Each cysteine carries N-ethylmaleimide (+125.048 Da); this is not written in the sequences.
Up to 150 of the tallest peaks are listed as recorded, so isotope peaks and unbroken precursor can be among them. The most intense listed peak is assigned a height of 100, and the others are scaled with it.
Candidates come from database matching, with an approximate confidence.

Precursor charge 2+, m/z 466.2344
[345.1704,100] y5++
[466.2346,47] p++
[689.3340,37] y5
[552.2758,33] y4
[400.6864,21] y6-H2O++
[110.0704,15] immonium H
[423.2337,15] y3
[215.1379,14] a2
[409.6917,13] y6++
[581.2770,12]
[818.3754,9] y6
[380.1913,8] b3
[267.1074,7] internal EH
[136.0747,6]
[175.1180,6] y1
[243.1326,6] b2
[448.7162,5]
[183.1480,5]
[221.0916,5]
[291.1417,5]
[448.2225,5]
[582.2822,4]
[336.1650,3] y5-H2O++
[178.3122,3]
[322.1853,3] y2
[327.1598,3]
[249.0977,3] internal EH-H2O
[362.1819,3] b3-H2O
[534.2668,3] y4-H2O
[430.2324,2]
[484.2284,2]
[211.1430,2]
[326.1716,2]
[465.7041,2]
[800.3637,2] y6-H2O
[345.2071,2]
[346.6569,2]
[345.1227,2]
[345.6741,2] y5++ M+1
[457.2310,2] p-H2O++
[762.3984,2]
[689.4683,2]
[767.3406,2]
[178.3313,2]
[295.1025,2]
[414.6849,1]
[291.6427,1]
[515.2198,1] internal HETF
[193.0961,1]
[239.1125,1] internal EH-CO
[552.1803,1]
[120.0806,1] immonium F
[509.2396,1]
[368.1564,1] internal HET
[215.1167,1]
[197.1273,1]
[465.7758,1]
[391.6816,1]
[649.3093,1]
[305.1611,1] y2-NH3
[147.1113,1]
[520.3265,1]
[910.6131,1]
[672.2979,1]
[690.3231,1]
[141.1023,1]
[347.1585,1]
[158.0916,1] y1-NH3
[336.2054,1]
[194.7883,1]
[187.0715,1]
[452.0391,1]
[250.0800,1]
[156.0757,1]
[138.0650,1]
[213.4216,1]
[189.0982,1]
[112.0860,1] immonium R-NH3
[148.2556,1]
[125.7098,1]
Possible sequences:
1. LEHETFR (99%)
Mods: none; Formula: C41H62N12O13; Precursor mass error: -1.8 ppm; Matched intensity: 77%; Bonds covered: 6 of 6; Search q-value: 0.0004

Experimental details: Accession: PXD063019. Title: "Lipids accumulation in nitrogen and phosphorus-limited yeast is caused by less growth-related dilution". The study covers Yarrowia lipolytica and Rhodotorula toruloides. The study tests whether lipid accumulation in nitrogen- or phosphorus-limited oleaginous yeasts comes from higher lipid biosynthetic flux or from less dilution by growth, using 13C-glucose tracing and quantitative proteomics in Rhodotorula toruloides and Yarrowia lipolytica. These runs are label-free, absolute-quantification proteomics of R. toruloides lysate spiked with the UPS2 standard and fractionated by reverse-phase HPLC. Sample conditions: strain: IFO0880; material: cells; method: label-free data-dependent acquisition, Orbitrap Fusion Lumos. The protease here was trypsin. How were the ions fragmented? By HCD.